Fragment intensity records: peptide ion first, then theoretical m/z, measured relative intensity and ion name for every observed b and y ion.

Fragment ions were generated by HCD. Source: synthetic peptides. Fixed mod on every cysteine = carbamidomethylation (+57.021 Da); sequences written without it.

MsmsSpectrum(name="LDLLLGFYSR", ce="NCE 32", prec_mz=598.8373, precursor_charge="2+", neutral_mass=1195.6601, msms=[(175.119, 5, "y1"), (229.118, 27, "b2"), (262.151, 3, "y2"), (342.202, 63, "b3"), (371.698, 1, "y6++"), (425.214, 6, "y3"), (455.286, 14, "b4"), (568.370, 1, "b5"), (572.283, 10, "y4"), (625.392, 1, "b6"), (629.304, 100, "y5"), (742.388, 96, "y6"), (855.472, 34, "y7"), (968.556, 15, "y8"), (1083.583, 11, "y9")])

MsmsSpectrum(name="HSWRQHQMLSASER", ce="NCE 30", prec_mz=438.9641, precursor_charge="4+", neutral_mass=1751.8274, msms=[(175.119, 18, "y1"), (225.098, 7, "b2"), (231.619, 1, "y4++"), (278.137, 1, "b6+++"), (284.143, 6, "b4++"), (304.162, 5, "y2"), (320.823, 41, "b7+++"), (348.172, 2, "b5++"), (364.503, 4, "b8+++"), (391.194, 33, "y3"), (416.702, 37, "b6++"), (431.209, 3, "b10+++"), (462.231, 31, "y4"), (480.731, 100, "b7++"), (539.263, 2, "y13+++"), (546.251, 39, "b8++"), (549.263, 97, "y5"), (567.279, 1, "b4"), (602.793, 3, "b9++"), (646.309, 2, "b10++"), (662.347, 18, "y6"), (695.337, 2, "b5"), (793.387, 4, "y7"), (808.392, 2, "y13++"), (832.396, 7, "b6"), (960.455, 1, "b7")])

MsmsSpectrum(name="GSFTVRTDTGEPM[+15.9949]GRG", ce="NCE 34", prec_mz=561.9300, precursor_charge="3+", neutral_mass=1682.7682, msms=[(145.061, 15, "b2"), (267.129, 92, "y5++"), (289.162, 14, "y3"), (292.129, 3, "b3"), (393.177, 6, "b4"), (436.197, 15, "y4"), (533.250, 100, "y5"), (596.772, 10, "y11++"), (646.307, 27, "y12++"), (648.346, 5, "b6"), (662.293, 4, "y6"), (696.830, 66, "y13++"), (719.314, 8, "y7"), (749.394, 2, "b7"), (770.365, 24, "y14++"), (820.362, 6, "y8"), (864.421, 12, "b8"), (965.469, 4, "b9"), (1022.490, 12, "b10"), (1036.436, 2, "y10"), (1151.533, 16, "b11")])